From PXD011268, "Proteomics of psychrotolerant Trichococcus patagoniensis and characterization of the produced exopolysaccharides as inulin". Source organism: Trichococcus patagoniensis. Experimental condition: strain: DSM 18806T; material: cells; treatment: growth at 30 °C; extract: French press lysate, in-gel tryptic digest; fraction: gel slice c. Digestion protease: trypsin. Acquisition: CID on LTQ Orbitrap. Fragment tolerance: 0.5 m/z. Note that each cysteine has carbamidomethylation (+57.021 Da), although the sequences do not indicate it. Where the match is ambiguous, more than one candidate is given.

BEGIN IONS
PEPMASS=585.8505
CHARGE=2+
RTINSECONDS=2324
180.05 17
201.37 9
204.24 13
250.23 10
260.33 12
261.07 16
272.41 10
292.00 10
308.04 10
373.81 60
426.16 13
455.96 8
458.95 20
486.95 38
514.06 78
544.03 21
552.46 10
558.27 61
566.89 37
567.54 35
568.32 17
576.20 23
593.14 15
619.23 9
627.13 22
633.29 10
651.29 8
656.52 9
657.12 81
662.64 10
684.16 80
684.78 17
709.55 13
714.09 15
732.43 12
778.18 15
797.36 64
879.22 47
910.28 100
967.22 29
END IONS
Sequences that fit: {"LM[Oxidation]ILGIPNVGK": "near certain, 99%"}
Modifications: oxidation on M2
Chemical formula: C53H95N13O14S
Calculated mass: 1169.6842 Da
Intensity explained: 56%
Cleavages seen: 6 of 10
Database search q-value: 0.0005
Protein match: Ribosome biogenesis GTPase A (C8U37_10814, A0A2T5IKU9)
Organism: Trichococcus patagoniensis
Labelled peaks:
| m/z | ion |
|---|---|
| 261.07 | b2 |
| 373.81 | b3 |
| 458.95 | a4 |
| 486.95 | b4 |
| 514.06 | y5 |
| 544.03 | b5 |
| 627.13 | y6 |
| 657.12 | b6 |
| 684.16 | y7 |
| 797.36 | y8 |
| 910.28 | y9 |
| 967.22 | b9 |